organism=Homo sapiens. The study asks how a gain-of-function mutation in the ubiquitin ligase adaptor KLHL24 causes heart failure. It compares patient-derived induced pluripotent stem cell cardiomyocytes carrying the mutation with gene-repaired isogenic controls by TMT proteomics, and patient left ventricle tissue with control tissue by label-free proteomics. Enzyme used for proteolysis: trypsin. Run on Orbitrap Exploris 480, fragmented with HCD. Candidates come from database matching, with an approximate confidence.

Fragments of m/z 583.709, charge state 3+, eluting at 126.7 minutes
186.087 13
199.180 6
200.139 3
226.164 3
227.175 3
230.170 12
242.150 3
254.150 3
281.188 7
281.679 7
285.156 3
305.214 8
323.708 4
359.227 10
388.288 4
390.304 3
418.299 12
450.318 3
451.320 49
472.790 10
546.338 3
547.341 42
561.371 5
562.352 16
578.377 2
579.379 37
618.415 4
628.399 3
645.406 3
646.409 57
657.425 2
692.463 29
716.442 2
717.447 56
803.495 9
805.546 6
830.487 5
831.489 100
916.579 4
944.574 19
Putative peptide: [TMTpro]-LEVANLLLQK[TMTpro]
Confidence in the match: 99%
Not ruled out: none in contention
Modifications: a TMTpro tag on the N-terminus and a TMTpro tag on K10; Formula: C68[13C]14H143N15[15N]4O21; Calculated mass: 1748.1057 Da; Bonds covered: 9 of 9; Measured neutral mass: 1748.105 Da; Residues the ladder does not order: none
Matched peaks: 186.087 is int(AN) | 199.180 is int(LL-CO) | 226.164 is y1++ | 227.175 is int(LL) | 242.150 is int(LQ) | 281.679 is y2-NH3++ | 285.156 is int(VAN) | 305.214 is intact tag | 390.304 is a1 | 418.299 is b1 | 451.320 is y1 | 547.341 is b2 | 561.371 is y2-H2O | 562.352 is y2-NH3 | 579.379 is y2 | 618.415 is a3 | 628.399 is b3-H2O | 646.409 is b3 | 692.463 is y3 | 717.447 is b4 | 803.495 is a5 | 805.546 is y4 | 831.489 is b5 | 916.579 is a6 | 944.574 is b6